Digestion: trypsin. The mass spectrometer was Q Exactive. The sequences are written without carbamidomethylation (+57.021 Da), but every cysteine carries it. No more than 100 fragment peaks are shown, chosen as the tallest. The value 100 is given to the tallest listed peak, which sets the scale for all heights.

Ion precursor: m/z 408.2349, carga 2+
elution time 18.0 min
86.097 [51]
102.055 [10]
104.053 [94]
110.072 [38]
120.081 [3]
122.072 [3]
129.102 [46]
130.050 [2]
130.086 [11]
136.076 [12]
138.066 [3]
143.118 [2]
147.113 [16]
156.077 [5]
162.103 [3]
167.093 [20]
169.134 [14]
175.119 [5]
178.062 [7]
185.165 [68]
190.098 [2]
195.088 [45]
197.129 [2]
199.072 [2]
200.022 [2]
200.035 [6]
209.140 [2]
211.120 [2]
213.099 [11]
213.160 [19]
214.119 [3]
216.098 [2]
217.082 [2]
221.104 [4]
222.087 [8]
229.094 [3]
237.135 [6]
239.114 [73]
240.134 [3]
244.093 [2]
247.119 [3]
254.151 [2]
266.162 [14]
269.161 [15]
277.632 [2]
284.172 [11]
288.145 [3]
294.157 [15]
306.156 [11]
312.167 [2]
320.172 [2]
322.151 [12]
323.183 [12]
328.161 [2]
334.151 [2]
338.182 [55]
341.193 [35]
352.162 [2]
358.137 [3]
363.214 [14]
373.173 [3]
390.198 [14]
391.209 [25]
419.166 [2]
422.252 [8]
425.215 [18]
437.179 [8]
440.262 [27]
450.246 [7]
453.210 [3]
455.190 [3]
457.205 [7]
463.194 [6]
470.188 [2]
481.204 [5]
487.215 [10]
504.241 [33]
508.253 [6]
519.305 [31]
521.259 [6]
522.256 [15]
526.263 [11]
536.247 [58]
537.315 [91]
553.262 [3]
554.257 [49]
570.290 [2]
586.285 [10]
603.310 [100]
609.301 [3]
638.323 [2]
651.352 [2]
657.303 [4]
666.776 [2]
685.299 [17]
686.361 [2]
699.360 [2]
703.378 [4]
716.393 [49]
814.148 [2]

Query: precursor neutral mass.
814.455 Da, i.e. (m/z − 1.00728) × 2.

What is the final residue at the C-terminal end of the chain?
Lysine, i.e. K.

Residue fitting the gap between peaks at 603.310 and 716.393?
gap=113.083; residue=leucine or isoleucine (L/I); residue mass=113.084

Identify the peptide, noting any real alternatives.
VLVNNEK
P(correct): 99%

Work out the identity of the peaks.
m/z 603.310: y5
m/z 185.165: a2
m/z 86.097: immonium L/I
m/z 716.393: y6
m/z 129.102: y1-18
m/z 504.241: y4
m/z 213.160: b2
m/z 147.113: y1
m/z 390.198: y3
m/z 130.086: y1-17
m/z 102.055: immonium E
m/z 487.215: y4-17
m/z 586.285: y5-17
m/z 457.205: VNNE internal
m/z 358.137: NNE internal
m/z 373.173: y3-17
m/z 651.352: b6-18
m/z 699.360: y6-17
m/z 328.161: VNN internal
Probable second peptide in the scan: THVSEMPVGHK (3+), giving b2 239.114, y2 284.172, b3 338.182, y3 341.193, b4 425.215, y4 440.262, y5 537.315, b5 554.257, b6 685.299